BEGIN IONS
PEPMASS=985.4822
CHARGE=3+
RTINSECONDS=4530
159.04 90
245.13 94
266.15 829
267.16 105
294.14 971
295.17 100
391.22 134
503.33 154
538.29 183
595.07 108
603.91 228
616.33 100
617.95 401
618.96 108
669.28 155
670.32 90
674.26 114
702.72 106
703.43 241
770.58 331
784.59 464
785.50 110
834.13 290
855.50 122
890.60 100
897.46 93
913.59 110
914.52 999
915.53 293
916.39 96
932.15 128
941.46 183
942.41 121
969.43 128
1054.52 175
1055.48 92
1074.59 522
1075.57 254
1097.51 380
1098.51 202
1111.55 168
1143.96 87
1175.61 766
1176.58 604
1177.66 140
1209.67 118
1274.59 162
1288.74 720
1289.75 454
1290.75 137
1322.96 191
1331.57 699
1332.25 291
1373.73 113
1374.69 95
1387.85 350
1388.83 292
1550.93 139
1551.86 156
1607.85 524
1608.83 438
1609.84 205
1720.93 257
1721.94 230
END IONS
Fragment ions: {"y5": 503.33, "y6": 616.33, "y9": 914.52, "y10": 1074.59, "y11": 1175.61, "y12": 1288.74, "y13": 1387.85, "y14": 1550.93, "y15": 1607.85, "y16": 1720.93, "y20(2+)": 1143.96, "y23(2+)": 1331.57, "b3": 294.14, "b4": 391.22, "b5": 538.29, "b6": 669.28, "b8": 969.43, "b9": 1097.51, "b10(2+)": 617.95, "b11(2+)": 674.26, "b13(2+)": 784.59, "b14(2+)": 834.13, "b15(2+)": 890.60, "y9-NH3": 897.46, "b16-H2O(2+)": 932.15, "a3": 266.15, "b7 or y22(3+)": 855.50, "imm W": 159.04, "y9 iso1": 915.53, "y10 iso1": 1075.57, "b9 iso1": 1098.51, "y11 iso1": 1176.58, "y12 iso1": 1289.75, "y13 iso1": 1388.83, "y14 iso1": 1551.86, "y15 iso1": 1608.83, "y16 iso1": 1721.94}
Peptide call: [Formyl]-AGHPFMWNQHLGYVLTC[Carbamidomethyl]PSNLGTGLR [medium]

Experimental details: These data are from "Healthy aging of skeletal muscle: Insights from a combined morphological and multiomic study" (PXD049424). This one is from Homo sapiens. Recorded for this sample: material: skeletal muscle biopsy; clinical group: healthy (no neuromuscular disorder); extract: whole tissue protein lysate, tryptic digest. The protease here was trypsin. Run on Orbitrap Fusion Lumos, fragmented with HCD. Fragment tolerance: 0.5 m/z.